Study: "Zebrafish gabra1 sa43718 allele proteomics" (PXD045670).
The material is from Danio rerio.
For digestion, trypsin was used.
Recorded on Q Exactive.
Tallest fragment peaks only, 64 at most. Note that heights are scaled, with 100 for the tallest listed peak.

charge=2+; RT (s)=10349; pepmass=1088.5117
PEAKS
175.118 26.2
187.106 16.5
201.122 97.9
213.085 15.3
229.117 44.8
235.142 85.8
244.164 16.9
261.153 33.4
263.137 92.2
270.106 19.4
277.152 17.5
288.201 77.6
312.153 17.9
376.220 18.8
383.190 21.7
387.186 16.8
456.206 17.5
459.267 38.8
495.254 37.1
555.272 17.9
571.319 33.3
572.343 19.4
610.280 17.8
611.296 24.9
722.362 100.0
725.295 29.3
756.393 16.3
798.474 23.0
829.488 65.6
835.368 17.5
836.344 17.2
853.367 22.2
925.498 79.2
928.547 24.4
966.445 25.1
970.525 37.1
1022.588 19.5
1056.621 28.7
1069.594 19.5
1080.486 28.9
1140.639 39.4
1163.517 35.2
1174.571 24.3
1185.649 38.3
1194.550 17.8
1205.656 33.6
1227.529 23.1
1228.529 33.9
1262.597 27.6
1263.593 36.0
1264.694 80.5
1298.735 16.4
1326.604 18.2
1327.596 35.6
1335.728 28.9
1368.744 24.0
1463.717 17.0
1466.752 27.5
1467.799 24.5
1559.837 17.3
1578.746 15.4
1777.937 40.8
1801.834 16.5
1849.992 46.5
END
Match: ENEM[Oxidation]DENLEQVGSIIGNLR (prob. 0.99)
PTMs: oxidation on M4; Theoretical neutral mass: 2175.0114 Da; Explained intensity: 16%; Bonds covered: 9 of 18; From protein: Synaptosomal-associated protein 25-B (snap25b, Q6PC54); Species: Danio rerio; Measured neutral mass: 2175.009 Da; Order not fixed by the main ion series: E1-N7, G12-I14, G16-N17
Assignments: 175.12 y1 | 288.20 y2 | 459.27 y4 | 572.34 y5 | 829.49 y8 | 928.55 y9 | 1056.62 y10 | 1185.65 y11 | 1298.74 y12